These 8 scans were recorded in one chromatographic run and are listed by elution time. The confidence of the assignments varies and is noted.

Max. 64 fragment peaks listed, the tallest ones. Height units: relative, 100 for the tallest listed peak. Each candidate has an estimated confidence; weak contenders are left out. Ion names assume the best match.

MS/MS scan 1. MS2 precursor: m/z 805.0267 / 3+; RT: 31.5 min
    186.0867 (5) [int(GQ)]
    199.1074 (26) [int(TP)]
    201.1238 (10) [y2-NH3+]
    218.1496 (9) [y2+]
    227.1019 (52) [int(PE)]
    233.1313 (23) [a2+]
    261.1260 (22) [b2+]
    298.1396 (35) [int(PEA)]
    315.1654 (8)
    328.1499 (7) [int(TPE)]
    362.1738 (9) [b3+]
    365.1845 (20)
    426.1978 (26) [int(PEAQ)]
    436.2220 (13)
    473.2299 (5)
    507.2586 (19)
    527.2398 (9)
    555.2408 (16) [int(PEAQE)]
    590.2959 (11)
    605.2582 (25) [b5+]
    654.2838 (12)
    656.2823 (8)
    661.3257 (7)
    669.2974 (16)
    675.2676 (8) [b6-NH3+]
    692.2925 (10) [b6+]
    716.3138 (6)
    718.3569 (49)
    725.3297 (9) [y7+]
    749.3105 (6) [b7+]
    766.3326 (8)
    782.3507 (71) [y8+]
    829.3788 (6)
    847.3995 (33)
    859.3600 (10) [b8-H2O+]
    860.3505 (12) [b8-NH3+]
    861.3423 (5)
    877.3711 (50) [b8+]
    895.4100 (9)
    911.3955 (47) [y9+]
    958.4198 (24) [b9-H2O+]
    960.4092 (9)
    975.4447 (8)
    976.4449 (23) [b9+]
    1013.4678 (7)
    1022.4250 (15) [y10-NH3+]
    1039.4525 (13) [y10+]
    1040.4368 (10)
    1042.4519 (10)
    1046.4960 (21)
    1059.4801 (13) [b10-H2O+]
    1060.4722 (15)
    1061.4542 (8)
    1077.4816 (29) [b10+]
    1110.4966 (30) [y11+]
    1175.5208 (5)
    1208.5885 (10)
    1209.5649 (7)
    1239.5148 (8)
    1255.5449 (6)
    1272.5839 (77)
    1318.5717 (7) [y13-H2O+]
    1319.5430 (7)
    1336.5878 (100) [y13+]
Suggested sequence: M(ox)LTNESGQVTPEAQEGAM(diox)AAMAK 45%; M(ox)LTNESGQVTPEAQEGAMAAM(diox)AK 40%
Too few site-determining ions to place the modification firmly.

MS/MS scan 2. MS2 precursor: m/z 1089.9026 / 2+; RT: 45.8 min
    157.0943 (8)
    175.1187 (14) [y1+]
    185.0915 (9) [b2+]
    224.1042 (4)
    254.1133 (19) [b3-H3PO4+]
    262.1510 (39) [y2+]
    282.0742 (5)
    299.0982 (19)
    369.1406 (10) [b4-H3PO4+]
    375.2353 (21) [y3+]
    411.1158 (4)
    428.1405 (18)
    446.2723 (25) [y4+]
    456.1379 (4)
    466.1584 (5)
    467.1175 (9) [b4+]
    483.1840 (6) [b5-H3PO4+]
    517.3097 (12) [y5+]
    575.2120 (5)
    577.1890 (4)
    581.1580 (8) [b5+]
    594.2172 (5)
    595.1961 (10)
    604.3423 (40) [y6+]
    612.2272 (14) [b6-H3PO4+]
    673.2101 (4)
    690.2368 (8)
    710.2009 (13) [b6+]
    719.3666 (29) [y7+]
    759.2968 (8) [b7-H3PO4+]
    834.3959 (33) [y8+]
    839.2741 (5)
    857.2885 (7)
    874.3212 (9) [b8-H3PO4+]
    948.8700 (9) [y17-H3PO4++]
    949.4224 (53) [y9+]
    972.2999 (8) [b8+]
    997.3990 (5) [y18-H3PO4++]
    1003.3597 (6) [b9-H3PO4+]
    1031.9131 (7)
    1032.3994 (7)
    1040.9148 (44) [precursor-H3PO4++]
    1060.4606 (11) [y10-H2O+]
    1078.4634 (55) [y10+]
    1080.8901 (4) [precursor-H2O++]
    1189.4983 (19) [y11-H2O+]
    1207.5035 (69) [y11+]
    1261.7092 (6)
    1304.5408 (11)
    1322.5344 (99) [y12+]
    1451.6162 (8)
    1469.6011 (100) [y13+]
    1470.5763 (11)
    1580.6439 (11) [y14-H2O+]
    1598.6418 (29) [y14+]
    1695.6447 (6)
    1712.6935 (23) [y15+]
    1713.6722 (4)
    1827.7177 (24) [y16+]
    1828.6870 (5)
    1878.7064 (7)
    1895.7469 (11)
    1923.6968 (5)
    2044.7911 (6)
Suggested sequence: SPS(ph)DNEFDEEDDDSAAISR 98%

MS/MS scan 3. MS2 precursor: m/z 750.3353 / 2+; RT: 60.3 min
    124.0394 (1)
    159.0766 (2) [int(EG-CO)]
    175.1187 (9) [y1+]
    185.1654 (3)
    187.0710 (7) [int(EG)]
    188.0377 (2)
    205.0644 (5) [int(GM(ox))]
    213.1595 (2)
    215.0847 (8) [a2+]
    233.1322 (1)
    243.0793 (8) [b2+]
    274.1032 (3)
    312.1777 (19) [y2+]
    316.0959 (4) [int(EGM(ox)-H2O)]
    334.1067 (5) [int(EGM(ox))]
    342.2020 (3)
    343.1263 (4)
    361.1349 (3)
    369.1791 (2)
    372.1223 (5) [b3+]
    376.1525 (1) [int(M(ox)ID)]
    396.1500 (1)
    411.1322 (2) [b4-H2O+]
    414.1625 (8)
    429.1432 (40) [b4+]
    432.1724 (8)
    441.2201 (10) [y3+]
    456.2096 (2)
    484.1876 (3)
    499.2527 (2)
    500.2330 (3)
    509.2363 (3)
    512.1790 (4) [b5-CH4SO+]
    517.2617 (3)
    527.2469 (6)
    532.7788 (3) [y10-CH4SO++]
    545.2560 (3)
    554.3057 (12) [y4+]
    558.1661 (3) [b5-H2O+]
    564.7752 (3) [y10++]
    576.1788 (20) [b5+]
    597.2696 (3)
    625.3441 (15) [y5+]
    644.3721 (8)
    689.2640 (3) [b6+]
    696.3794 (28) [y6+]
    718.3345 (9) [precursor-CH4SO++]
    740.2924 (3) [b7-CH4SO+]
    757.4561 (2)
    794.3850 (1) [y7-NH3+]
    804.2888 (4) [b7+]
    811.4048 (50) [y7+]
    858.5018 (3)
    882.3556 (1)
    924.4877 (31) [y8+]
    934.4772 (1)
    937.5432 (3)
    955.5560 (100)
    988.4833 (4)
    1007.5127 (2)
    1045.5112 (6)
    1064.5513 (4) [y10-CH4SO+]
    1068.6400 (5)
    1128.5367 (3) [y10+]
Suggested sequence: C(pyrocam)VEGM(ox)IDAALEHR 75%

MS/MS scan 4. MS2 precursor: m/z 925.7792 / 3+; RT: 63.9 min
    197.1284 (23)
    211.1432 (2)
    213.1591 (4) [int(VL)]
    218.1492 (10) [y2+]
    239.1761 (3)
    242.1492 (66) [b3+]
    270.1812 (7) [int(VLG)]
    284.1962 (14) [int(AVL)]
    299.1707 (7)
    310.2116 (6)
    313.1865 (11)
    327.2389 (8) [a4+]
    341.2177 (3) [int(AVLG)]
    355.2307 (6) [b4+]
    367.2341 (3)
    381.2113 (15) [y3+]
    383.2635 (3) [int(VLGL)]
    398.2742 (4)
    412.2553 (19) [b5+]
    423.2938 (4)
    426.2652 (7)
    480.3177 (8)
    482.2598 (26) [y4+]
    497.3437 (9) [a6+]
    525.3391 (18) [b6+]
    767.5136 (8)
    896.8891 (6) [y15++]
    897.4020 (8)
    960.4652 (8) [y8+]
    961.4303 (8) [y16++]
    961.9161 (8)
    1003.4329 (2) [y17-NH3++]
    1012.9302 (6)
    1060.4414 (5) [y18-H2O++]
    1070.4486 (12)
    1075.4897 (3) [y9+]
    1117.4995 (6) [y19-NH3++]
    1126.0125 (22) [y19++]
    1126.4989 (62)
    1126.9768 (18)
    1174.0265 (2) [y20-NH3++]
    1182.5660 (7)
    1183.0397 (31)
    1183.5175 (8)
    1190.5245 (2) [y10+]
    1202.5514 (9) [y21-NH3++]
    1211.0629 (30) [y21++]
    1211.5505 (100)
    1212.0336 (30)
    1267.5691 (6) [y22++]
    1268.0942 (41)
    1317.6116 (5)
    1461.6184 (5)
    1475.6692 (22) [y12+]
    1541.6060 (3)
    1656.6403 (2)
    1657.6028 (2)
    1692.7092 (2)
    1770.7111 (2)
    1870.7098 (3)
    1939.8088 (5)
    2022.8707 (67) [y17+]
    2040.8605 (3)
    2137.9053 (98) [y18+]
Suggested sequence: AAVLGLIDTETTDERDDTM(diox)TITYAK 90%

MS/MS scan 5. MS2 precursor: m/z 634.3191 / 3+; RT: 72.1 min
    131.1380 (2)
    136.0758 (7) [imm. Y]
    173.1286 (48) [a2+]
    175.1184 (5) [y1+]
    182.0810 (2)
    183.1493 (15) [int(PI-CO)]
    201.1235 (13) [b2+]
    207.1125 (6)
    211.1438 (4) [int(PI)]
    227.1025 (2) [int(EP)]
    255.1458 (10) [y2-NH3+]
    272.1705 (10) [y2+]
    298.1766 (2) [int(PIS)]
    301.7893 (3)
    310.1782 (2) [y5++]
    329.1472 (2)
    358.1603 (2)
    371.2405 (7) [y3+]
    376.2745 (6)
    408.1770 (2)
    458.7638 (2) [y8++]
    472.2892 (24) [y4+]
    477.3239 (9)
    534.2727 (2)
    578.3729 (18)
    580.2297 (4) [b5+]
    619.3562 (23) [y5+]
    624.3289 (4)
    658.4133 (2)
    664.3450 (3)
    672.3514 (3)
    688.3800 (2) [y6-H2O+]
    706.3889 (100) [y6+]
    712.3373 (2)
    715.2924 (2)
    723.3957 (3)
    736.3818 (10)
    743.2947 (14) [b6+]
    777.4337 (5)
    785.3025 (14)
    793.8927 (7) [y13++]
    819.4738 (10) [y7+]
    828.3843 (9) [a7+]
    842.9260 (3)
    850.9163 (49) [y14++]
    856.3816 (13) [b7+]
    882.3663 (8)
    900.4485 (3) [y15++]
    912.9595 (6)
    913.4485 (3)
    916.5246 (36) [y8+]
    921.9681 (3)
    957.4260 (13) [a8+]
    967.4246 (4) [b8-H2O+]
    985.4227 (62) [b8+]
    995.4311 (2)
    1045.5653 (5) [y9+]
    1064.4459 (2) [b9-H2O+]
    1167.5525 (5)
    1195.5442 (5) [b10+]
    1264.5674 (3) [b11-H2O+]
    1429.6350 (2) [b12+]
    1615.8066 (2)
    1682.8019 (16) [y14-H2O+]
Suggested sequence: TVNDQYIEPISFTVPR with a sodium ion in place of a proton (+21.982 Da) (unlocalised) 90%

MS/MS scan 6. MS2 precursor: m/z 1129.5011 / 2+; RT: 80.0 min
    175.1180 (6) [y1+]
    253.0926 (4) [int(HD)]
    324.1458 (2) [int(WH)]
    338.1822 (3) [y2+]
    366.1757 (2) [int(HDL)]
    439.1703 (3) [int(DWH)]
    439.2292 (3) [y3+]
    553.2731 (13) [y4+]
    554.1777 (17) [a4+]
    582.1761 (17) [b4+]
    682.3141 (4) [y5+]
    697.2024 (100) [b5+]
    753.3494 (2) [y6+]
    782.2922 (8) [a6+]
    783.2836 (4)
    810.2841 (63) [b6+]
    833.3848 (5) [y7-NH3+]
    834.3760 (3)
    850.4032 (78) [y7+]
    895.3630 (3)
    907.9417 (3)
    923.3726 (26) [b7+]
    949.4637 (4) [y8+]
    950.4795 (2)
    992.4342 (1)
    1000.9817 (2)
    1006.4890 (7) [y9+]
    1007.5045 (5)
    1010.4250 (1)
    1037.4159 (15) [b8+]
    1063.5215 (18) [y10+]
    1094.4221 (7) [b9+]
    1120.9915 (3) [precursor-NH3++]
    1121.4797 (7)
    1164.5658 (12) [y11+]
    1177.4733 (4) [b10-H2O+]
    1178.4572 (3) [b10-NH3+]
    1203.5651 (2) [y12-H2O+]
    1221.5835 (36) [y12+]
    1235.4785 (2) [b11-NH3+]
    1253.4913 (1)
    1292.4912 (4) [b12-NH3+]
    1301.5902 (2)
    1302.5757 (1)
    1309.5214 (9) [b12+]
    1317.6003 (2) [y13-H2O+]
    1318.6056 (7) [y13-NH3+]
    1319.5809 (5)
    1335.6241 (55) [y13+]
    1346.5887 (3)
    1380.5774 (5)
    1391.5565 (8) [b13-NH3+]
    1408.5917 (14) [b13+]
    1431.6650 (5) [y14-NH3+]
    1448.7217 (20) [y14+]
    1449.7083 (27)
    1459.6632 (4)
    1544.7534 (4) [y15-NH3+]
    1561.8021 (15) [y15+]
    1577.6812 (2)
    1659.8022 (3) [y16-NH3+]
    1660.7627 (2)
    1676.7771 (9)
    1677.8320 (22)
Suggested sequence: C(pyrocam)DWHDLLNGTGGVPAENTYR 70%

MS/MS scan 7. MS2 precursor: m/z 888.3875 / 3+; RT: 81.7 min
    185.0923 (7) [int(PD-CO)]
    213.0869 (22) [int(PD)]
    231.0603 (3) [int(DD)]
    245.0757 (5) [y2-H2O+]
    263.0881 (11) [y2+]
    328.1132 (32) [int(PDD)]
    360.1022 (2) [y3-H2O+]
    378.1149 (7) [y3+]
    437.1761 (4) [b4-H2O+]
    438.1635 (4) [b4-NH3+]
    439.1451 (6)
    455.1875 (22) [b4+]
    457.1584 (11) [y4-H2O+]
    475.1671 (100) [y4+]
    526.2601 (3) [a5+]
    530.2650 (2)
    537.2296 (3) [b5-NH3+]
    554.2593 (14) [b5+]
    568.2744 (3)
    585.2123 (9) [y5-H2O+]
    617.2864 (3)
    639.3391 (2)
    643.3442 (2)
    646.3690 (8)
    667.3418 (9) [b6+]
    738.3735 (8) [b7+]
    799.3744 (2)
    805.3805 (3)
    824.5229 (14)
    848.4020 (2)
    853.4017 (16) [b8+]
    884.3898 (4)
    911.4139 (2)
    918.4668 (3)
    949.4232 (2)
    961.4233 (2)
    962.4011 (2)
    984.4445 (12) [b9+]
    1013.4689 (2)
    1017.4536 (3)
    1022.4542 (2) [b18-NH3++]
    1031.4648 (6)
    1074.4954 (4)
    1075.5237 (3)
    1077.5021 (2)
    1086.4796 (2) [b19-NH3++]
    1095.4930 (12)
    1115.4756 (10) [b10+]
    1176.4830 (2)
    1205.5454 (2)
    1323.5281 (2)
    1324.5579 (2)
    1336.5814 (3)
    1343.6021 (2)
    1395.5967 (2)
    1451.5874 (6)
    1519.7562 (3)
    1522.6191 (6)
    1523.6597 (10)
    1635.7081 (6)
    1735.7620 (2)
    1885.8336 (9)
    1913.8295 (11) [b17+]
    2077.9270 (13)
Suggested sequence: ND(-h2o)KDVLADMMLNETHGFFQPDDE 45%; NDKD(-h2o)VLADMMLNETHGFFQPDDE 45%
Too few site-determining ions to place the modification firmly.

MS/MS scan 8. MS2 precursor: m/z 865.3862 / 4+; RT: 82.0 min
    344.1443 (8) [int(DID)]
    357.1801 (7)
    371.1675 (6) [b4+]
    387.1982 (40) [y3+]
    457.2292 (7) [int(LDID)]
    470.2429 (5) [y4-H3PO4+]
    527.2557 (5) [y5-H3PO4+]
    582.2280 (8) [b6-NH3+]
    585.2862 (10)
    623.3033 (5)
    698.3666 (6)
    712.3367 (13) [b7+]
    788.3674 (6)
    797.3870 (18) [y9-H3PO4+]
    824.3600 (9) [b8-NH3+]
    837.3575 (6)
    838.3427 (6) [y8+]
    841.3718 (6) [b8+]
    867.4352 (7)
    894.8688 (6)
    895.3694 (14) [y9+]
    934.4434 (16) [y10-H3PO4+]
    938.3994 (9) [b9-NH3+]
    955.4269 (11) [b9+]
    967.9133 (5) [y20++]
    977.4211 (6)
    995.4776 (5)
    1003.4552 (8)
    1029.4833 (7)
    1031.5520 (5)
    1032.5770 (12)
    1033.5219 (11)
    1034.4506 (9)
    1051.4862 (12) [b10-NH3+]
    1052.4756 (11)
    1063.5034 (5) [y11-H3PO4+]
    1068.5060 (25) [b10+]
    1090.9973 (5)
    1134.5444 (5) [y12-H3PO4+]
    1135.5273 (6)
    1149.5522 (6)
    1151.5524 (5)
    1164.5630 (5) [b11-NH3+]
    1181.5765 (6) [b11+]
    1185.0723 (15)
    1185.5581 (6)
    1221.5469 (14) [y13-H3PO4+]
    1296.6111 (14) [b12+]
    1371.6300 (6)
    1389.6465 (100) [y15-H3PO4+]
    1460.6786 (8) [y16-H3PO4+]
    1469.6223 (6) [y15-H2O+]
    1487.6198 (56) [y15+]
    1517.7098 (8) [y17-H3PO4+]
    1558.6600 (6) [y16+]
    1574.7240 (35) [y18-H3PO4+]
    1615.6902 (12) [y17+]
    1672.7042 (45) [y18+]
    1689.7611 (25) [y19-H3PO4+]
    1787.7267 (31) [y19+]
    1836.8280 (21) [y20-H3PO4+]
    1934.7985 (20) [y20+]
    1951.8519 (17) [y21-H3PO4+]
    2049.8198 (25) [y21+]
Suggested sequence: GGQQNNIENLLDIDFDGGAPASAEHGGGVGT(ph)PDR 95%

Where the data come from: The sample comes from Sordaria macrospora. Recorded for this sample: strain: R19027 (wild type); genotype: wild type; genome: PRJNA391581; material: mycelium; time: 7 days; medium: BMM liquid medium; method: trypsin digestion, pH 8. Peptides were produced with trypsin as the protease.